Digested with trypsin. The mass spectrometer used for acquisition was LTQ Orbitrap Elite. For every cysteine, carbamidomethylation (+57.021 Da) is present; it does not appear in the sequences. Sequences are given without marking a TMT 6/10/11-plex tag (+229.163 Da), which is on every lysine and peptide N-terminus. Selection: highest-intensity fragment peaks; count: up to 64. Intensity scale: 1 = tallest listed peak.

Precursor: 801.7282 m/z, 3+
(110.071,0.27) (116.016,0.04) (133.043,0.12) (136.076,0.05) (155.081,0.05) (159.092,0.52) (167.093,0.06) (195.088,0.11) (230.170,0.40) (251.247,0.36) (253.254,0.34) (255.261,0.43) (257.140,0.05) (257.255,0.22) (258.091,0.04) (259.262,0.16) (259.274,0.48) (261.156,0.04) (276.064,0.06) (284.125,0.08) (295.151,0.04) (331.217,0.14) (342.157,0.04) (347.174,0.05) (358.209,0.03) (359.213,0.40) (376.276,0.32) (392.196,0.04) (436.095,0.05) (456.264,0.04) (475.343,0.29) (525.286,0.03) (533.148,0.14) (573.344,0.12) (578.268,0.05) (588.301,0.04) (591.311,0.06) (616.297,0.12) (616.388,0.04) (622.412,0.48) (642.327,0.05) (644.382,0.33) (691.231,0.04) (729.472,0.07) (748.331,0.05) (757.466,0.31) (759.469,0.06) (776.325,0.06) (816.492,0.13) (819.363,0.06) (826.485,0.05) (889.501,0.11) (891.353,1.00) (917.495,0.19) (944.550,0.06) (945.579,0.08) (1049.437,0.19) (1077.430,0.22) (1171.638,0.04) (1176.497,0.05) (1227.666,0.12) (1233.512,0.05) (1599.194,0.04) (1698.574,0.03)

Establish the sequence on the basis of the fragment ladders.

Charge 3+ and m/z 801.7282 put the neutral mass of the precursor at 2402.163 Da.

y ions read from the C-terminal end; the starting point is water plus a proton (19.018):
y1 376.276: +357.258 = K(+229.16)
y2 475.343: +99.067 = V
y3 622.412: +147.069 = F
y4 759.469: +137.057 = H
y5 816.492: +57.023 = G
y 944.550: +128.058 = a gap (could be Q, or A + G, in either order)
y 1227.666: +283.116 = a gap (could be P + W, in either order)
Delta mass, final y ion to intact peptide (MH+): 1175.50 = a gap, left open

b-ion series, N-terminus onward, starting at 1.007 (a proton):
b1 359.213: +358.206 = E with the terminal +229.16
b2 456.264: +97.051 = P
b3 616.297: +160.033 = C(+57.02)
b4 776.325: +160.028 = C(+57.02)
b5 891.353: +115.028 = D
b6 1077.430: +186.077 = W
b7 1176.497: +99.067 = V
b8 1233.512: +57.015 = G

From b 1233.512, y 944.550 and the neutral mass: 226.12 = a gap (could be E + P, in either order)

From these steps alone: EPCCDWVG(226.12 Da)(128.058 Da)GHFVK.

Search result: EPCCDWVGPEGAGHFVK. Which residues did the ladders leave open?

226.12: PE, 226.095 by calculation
128.058: GA, 128.059 by calculation
The peptide's calculated mass is 2402.155 Da.

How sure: 0.99
Assigned peaks: 110.07 (immonium H) | 133.04 (immonium C(cam)) | 155.08 (int(GP)) | 159.09 (immonium W) | 167.09 (int(GH-CO)) | 195.09 (int(GH)) | 230.17 (whole tag) | 258.09 (int(PC)) | 276.06 (int(CD)) | 284.13 (int(GPE)) | 331.22 (a1) | 342.16 (int(GHF)) | 359.21 (b1) | 376.28 (y1) | 436.10 (int(CCD)) | 456.26 (b2) | 475.34 (y2) | 533.15 (int(PCCD)) | 588.30 (a3) | 616.30 (b3) | 622.41 (y3) | 748.33 (a4) | 759.47 (y4) | 776.33 (b4) | 816.49 (y5) | 891.35 (b5) | 944.55 (y7) | 1049.44 (a6) | 1077.43 (b6) | 1176.50 (b7) | 1227.67 (y10) | 1233.51 (b8)